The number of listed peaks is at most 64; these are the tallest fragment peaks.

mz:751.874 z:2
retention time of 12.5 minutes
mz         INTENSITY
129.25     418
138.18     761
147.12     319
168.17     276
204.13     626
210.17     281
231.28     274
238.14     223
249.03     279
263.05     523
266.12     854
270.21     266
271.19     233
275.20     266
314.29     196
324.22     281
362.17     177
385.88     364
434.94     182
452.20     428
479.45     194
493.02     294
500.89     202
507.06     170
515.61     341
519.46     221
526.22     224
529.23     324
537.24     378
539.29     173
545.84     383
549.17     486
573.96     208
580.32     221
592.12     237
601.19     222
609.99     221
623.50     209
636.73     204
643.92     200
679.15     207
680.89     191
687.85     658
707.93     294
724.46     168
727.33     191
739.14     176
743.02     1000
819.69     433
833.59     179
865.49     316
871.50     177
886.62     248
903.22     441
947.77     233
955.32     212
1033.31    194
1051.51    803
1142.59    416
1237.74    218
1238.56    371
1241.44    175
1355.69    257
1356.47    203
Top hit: KHWWTDSSAEKK
How sure: firm
Mods: none
Elemental formula: C68H99N19O20
Theoretical neutral mass: 1501.7314 Da
Backbone bonds with an ion: 6 of 11
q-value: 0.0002
From protein: Collagen alpha-1(III) chain (COL3A1, P02461)
Protein positions: 1313-1324
Organism: Homo sapiens
Neutral mass: 1501.733 Da
Order not shown by the fragments: T5-E10
Assigned peaks: 147.12 (y1); 275.20 (y2); 865.49 (y8); 1051.51 (y9); 526.22 (y9^2); 687.85 (y11^2); 266.12 (b2); 452.20 (b3); 238.14 (a2); 743.02 (precursor-H2O^2)

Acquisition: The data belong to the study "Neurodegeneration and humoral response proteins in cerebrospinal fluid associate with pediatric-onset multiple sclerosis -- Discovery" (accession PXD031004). organism=Homo sapiens. Cleaved with trypsin. Note that the instrument was Orbitrap Fusion. Fragment tolerance: 0.5 m/z.